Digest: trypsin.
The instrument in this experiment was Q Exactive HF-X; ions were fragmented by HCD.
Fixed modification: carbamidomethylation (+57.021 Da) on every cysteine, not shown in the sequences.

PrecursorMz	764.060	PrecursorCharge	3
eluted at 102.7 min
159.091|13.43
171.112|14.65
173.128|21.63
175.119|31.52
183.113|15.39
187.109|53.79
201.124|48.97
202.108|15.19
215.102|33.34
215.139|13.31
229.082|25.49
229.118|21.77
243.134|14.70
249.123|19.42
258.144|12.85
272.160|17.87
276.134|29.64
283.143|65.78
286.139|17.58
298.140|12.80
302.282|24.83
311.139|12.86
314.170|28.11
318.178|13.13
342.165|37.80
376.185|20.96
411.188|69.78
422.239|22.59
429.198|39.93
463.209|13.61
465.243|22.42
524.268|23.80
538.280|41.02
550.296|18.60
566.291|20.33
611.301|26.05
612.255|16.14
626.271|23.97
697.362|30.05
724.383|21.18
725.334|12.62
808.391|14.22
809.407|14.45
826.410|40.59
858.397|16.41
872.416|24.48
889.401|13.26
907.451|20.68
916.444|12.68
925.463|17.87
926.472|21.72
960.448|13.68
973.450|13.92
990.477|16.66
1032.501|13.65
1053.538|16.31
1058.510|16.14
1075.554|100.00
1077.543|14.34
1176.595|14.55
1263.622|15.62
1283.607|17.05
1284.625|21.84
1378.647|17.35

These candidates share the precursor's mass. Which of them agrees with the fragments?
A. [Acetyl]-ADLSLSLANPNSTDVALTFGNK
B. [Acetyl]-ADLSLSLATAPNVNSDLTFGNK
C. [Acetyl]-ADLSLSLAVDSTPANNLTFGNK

Answer: C
Matching b and y ions: 6 for A, 6 for B and 12 for C.

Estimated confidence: firm
Peaks accounted for:
1075.554	y10
411.188	b4-H2O
538.280	y10^2
429.198	b4
342.165	b3
314.170	a3
611.301	b6-H2O
229.082	b2
524.268	b5-H2O
465.243	y4
724.383	b7-H2O
907.451	y8
566.291	y5
272.160	SLA internal
286.139	AVD internal
1378.647	y13
1058.510	y10-NH3
1263.622	y12
1176.595	y11
318.178	y3
Apparently also in the isolation window: DVFTGIGSEVTEQVEFGAFQK, charge 3, m/z 763.37; its peaks: b2 215.102, y3 422.239, y5 550.296, y6 697.362, y7 826.410, y9 1053.538